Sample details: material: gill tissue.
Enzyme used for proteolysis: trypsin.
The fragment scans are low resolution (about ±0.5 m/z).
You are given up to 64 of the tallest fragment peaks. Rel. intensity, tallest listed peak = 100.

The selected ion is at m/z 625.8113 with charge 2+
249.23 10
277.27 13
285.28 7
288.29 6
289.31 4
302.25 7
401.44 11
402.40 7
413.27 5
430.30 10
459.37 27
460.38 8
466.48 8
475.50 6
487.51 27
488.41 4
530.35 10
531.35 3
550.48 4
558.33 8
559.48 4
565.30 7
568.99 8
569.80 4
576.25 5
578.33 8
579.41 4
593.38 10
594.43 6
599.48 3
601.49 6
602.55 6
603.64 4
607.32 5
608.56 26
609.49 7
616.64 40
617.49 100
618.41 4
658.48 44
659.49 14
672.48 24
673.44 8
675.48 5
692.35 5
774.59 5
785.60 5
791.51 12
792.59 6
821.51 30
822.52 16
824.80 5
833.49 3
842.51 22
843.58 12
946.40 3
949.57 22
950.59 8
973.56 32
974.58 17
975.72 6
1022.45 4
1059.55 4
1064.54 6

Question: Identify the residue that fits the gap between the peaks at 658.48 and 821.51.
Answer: The residue matching the gap of 163.03 is tyrosine (Y), residue mass 163.06.

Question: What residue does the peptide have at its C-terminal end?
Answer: Arginine [R].

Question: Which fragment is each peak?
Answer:
  288.29 y2
  302.25 b2
  401.44 y3
  413.27 b3-NH3
  430.30 b3
  466.48 y8-H2O 2+
  475.50 y8 2+
  530.35 y4
  531.35 y4 isotope
  565.30 a4
  576.25 b4-NH3
  593.38 b4
  601.49 y5
  616.64 precursor-H2O 2+
  658.48 y6
  659.49 y6 isotope
  821.51 y7
  822.52 y7 isotope
  833.49 b7-NH3
  946.40 b8-NH3
  949.57 y8
  950.59 y8 isotope
  1059.55 b9-NH3
  1064.54 y9

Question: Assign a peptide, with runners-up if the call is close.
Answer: WDQYGAELLR
Est. probability: 99%

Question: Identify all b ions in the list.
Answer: b2, b3 and b4.

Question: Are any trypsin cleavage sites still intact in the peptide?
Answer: It has none.

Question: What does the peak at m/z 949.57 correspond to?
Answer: m/z 949.57 is assigned as y8, that is, the last 8 residues (QYGAELLR), charge 1+.